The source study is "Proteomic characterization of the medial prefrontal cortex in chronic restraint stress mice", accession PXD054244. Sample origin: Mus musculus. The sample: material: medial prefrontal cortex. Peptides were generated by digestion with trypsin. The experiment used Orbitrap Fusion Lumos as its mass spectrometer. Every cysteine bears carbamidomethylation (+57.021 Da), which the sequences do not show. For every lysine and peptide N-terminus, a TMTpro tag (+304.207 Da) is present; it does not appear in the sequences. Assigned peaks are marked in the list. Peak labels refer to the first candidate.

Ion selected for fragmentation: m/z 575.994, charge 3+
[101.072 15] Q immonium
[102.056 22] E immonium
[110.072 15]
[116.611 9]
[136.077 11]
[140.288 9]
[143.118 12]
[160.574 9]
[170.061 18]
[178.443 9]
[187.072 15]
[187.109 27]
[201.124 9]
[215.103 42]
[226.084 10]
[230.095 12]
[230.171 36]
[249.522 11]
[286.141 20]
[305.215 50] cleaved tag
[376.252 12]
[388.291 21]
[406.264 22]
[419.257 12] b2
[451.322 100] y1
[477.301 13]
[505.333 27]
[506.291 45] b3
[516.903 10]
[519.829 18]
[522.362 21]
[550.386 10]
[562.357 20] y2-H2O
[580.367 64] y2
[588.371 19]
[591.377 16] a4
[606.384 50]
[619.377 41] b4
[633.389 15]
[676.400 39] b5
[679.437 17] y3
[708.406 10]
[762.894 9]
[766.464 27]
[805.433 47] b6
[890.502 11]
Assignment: GGSLGENQVEK
Confidence: firm
Other candidates: -
Matched intensity: 46% | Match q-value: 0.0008